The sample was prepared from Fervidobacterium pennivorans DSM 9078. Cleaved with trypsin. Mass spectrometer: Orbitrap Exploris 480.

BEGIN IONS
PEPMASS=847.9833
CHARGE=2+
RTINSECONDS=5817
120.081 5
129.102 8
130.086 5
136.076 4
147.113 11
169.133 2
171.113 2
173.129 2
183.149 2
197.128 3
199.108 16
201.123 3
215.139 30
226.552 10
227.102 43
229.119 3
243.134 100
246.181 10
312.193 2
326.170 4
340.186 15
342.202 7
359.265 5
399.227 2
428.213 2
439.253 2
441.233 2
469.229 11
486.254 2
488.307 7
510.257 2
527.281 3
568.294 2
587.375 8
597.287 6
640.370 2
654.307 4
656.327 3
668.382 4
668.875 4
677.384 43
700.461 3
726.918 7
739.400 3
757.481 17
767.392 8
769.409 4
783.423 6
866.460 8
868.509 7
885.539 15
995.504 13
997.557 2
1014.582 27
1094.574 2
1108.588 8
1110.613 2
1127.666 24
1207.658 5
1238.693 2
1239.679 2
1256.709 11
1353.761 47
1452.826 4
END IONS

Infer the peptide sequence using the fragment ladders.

The precursor sits at m/z 847.9833 with charge 2+, so the neutral mass is 1693.952 Da.

From the C-terminus, the y series, with water plus one proton (19.018) as its origin:
y1 147.113: +128.095 = K
y2 246.181: +99.068 = V
y3 359.265: +113.084 = L/I
y4 488.307: +129.042 = E
y5 587.375: +99.068 = V
y6 700.461: +113.086 = L/I
y7 757.481: +57.020 = G
y8 885.539: +128.058 = Q
y9 1014.582: +129.043 = E
y10 1127.666: +113.084 = L/I
y11 1256.709: +129.043 = E
y12 1353.761: +97.052 = P
y13 1452.826: +99.065 = V
Between the last y ion and the whole peptide (MH+): 242.13 = maybe E + L/I, or K + N; order not shown

The b series is read from the N-terminus and starts from a proton (1.007):
b2 243.134: +242.127 = maybe E + L/I, or K + N; order not shown
b3 342.202: +99.068 = V
b4 439.253: +97.051 = P
b5 568.294: +129.041 = E
b 995.504: +427.210 = an unresolved gap
b 1108.588: +113.084 = L/I
b 1207.658: +99.070 = V

Sequence with mass gaps: <242.127>VPELEQGLVELVK. Leu and Ile weigh the same, so both are written L.

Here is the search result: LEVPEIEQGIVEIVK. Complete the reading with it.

- LE: calculated 242.127, observed 242.127
The whole peptide comes to 1693.950 Da, against 1693.952 measured.

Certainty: confident
Peak annotations:
147.113: y1 +K
246.181: y2 +V
359.265: y3 +I
488.307: y4 +E
587.375: y5 +V
700.461: y6 +I
757.481: y7 +G
885.539: y8 +Q
1014.582: y9 +E
1127.666: y10 +I
1256.709: y11 +E
1353.761: y12 +P
677.384: y12++
1452.826: y13 +V
726.918: y13++
243.134: b2 +LE
342.202: b3 +V
439.253: b4 +P
568.294: b5 +E
995.504: b9
1108.588: b10 +I
1207.658: b11 +V
129.102: y1-H2O
130.086: y1-NH3
868.509: y8-NH3
997.557: y9-NH3
1238.693: y11-H2O
1239.679: y11-NH3
668.382: y12-H2O++
668.875: y12-NH3++
215.139: a2
169.133: internal VP-CO
171.113: internal GI
197.128: internal VP
199.108: internal PE-CO
201.123: internal EV-CO
227.102: internal PE
229.119: internal EV
326.170: internal EVP
340.186: internal PEI
428.213: internal IEQG
469.229: internal PEIE
597.287: internal PEIEQ
654.307: internal PEIEQG